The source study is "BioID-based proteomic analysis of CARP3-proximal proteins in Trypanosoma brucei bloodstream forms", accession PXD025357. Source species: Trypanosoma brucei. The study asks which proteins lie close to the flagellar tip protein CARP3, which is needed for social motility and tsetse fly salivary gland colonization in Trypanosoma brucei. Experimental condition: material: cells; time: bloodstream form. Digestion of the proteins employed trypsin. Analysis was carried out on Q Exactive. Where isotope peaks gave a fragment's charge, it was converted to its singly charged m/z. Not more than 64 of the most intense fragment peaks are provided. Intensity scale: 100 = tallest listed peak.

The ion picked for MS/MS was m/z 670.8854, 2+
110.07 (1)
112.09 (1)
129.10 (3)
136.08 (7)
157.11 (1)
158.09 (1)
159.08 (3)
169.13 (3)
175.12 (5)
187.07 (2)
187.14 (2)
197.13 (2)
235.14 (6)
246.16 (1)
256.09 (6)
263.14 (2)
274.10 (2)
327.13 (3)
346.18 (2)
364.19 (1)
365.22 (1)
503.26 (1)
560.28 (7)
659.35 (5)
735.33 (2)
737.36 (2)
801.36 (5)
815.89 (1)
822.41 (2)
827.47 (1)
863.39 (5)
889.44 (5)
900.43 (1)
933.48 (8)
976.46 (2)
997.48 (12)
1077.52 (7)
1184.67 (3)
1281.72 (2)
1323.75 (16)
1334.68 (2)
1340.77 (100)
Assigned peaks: 175.12 [y(1) +R]; 1184.67 [y(11)]; 157.11 [y(1)-H2O]; 158.09 [y(1)-NH3]; 346.18 [y(3)-NH3]; 1340.77 [parent]; 112.09 [R-NH3 immonium]
Proposed sequence: RPLLQPSSVSTR
Probability correct: 0.60
Other candidates: n/a
Neutral mass: 1339.756 Da